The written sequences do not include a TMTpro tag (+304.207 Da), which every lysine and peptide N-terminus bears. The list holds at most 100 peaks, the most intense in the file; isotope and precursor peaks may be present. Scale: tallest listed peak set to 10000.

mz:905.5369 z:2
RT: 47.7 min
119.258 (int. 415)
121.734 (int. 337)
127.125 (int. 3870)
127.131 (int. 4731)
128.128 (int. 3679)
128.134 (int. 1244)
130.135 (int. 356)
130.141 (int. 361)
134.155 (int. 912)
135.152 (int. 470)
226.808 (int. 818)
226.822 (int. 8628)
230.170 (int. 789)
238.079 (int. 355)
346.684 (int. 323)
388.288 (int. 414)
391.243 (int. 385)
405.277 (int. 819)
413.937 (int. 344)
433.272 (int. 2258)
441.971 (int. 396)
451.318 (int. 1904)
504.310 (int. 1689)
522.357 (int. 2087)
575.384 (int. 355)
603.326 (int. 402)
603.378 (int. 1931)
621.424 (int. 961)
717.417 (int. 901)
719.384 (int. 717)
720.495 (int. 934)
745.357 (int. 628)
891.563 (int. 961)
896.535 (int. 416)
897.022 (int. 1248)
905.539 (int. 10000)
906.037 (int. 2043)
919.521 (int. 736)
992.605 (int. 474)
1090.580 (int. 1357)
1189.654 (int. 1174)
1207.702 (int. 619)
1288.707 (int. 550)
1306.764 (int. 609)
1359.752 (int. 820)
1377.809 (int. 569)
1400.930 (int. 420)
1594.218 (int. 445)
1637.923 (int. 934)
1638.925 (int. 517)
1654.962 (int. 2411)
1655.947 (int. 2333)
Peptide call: QAVNTTGNVVAK
Probability: 99%
Chemical formula: C66[13C]14H138N18[15N]4O24
Precursor error: -0.7 ppm
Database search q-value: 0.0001
Organism: Bdellovibrio bacteriovorus
Marked peaks:
| m/z | ion |
|---|---|
| 905.54 | parent++ |
| 127.13 | reporter ion |
| 127.13 | reporter ion |
| 128.13 | reporter ion |
| 433.27 | b_1+ |
| 522.36 | y_2+ |
| 906.04 | parent++ isotope |
| 603.38 | b_3+ |
| 451.32 | y_1+ |
| 504.31 | b_2+ |
| 1090.58 | b_8+ |
| 897.02 | parent-NH3++ |
| 128.13 | reporter ion |
| 1189.65 | b_9+ |
| 621.42 | y_3+ |
| 891.56 | y_6+ |
| 720.50 | y_4+ |
| 134.16 | reporter ion |
| 717.42 | b_4+ |
| 1359.75 | b_11+ |
| 405.28 | a_1+ |
| 919.52 | b_6+ |
| 1207.70 | y_9+ |
| 1306.76 | y_10+ |
| 1377.81 | y_11+ |
| 1288.71 | b_10+ |
| 992.61 | y_7+ |
| 135.15 | reporter ion |
| 896.54 | parent-H2O++ |
| 130.14 | reporter ion |
| 130.14 | reporter ion |
| 575.38 | a_3+ |

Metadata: Source species: Bdellovibrio bacteriovorus HD100. Enzyme: trypsin. The mass spectrometer was Orbitrap Fusion Lumos.